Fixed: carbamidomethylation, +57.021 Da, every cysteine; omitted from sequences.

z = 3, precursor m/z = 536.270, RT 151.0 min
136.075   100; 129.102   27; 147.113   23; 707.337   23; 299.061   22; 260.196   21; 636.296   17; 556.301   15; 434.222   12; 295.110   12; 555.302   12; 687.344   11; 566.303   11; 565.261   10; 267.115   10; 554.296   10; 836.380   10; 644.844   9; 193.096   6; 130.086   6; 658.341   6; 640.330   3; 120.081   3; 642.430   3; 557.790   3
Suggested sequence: EKSIEALEAAMTGEK (firm, 99%)
Elemental formula: C67H115N17O26S | Calculated mass: 1605.7920 Da | Bonds covered: 7 of 14 | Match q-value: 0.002
Peak labels:
147.113  y1
434.222  y4
565.261  y5
636.296  y6
707.337  y7
836.380  y8
658.341  b6
129.102  y1-18
130.086  y1-17
640.330  b6-18

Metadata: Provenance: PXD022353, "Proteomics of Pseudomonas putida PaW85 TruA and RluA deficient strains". Species: Pseudomonas putida KT2440. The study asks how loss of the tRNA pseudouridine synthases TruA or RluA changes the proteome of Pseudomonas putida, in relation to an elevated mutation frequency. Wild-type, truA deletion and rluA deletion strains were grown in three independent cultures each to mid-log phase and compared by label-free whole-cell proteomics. Sample conditions: strain: PaW85 (KT2440 isogenic); material: whole cells; genotype: wild type; medium: M9 glucose + casamino acids; time: mid-log phase. Proteins were cut into peptides with trypsin. Measurements were performed with LTQ Orbitrap XL as the instrument.